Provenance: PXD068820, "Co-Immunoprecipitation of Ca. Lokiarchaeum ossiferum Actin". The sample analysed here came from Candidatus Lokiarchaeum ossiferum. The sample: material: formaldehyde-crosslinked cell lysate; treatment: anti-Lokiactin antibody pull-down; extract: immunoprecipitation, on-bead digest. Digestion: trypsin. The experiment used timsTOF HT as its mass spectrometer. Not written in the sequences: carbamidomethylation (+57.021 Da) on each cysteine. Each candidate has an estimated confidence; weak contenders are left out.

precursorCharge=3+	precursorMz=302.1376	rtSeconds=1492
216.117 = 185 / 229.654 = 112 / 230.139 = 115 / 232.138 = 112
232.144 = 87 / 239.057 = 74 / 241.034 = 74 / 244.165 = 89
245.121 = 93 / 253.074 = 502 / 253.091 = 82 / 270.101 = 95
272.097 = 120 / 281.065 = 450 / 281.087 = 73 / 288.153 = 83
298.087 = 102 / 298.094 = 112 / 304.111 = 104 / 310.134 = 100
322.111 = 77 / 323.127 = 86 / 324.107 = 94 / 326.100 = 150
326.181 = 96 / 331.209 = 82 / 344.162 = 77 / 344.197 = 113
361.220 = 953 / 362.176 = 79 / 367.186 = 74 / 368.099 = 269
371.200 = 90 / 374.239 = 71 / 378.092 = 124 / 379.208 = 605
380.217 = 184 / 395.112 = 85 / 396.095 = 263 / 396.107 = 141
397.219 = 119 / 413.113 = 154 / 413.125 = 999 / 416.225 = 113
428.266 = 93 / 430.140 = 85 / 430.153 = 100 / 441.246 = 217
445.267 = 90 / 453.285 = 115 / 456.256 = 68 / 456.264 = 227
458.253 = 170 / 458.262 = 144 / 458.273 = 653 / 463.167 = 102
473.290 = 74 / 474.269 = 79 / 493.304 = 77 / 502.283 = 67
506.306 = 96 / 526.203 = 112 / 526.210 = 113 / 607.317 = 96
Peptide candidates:
- CHDIFGR (likely, 75%)
- another sequence or form (unlikely, 25%)
Assigned peaks:
- 232.138: y2
- 379.208: y3
- 607.317: y5
- 298.094: b2
- 413.125: b3
- 526.210: b4
- 362.176: y3-NH3
- 395.112: b3-H2O
- 270.101: a2